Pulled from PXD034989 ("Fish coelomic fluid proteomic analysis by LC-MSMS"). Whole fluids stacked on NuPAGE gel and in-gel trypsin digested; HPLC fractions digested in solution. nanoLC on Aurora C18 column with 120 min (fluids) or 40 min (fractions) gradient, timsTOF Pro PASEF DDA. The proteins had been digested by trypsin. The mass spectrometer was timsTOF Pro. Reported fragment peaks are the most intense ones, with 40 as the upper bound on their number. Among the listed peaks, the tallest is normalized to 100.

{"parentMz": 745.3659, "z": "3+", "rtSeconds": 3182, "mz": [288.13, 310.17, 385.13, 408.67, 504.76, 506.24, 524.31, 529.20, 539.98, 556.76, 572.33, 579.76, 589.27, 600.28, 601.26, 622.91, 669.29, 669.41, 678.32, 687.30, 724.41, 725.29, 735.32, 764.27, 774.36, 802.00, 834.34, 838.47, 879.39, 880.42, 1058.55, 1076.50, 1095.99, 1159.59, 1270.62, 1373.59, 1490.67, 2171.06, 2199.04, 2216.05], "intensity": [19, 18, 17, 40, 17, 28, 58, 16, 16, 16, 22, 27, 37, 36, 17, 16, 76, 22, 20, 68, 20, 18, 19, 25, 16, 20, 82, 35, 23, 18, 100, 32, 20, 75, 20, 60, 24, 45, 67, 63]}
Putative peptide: RDEAQSM(ox)IQTGYNTVLTYK
Assignment confidence: confident
Runners-up: none
Elemental formula: C95H152N26O34S | Calculated mass: 2233.0685 Da | Error: +3.3 ppm | Bonds covered: 9 of 18 | Observed mass: 2233.076 Da
Annotation: y2 (310.17), b7-H2O++ (408.67), y4 (524.31), b10-H2O++ (579.76), b5 (600.28), b6-H2O (669.29), b6 (687.30), y6 (724.41), b7 (834.34), y7 (838.47), y9 (1058.55), y10 (1159.59), y11-NH3 (1270.62)